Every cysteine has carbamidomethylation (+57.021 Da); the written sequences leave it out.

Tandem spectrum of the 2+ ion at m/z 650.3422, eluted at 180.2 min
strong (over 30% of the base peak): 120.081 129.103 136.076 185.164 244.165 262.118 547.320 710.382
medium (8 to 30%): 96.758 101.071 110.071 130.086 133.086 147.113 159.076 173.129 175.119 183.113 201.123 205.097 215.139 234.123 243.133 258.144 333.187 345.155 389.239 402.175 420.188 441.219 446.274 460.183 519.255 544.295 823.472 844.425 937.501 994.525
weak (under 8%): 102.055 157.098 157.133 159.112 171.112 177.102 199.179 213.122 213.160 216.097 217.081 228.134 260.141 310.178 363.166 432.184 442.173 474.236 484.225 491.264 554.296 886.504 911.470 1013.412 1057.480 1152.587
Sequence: FGTGNLYTLGTR [probable]
PTMs: none
Elemental formula: C58H90N16O18
Theoretical neutral mass: 1298.6619 Da
Matched intensity: 47%
Bond coverage: 10 of 11
Source protein: Insulin-degrading enzyme (TRIADDRAFT_28404, B3S2Y5)
Identified fragments: [(120.081, "Imm-F"), (136.076, "Imm-Y"), (159.076, "int(GT)"), (171.112, "int(LG)"), (175.119, "y1"), (177.102, "a2"), (205.097, "b2"), (215.139, "int(TL)"), (216.097, "int(GTG)"), (228.134, "int(NL)"), (333.187, "y3"), (345.155, "b4-H2O"), (363.166, "b4"), (446.274, "y4"), (460.183, "b5-NH3"), (547.320, "y5"), (710.382, "y6"), (823.472, "y7"), (937.501, "y8"), (994.525, "y9"), (1152.587, "y11")]

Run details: The sample originates from Trichoplax sp. H2. Experimental condition: material: whole animals. Proteins were subjected to digestion with trypsin. The mass spectrometer used was Q Exactive, with HCD as the fragmentation method.